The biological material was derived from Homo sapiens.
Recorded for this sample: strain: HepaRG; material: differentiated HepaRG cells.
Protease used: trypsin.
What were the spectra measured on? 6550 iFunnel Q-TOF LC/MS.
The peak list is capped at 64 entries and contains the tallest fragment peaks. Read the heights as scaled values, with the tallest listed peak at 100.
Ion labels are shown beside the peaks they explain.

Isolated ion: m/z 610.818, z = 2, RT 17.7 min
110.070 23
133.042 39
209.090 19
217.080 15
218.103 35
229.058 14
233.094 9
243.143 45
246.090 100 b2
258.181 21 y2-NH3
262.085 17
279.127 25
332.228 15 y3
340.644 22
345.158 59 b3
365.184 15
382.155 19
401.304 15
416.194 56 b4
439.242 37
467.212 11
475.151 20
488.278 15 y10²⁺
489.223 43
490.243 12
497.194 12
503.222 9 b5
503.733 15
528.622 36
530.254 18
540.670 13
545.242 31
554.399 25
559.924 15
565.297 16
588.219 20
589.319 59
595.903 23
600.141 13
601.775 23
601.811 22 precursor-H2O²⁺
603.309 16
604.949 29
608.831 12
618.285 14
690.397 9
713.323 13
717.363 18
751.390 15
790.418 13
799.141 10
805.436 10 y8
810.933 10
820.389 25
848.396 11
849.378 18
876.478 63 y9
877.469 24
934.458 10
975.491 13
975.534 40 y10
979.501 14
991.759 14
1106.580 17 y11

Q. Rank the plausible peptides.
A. [Carbamyl]-AMVASGSELGKK
Confidence: 85%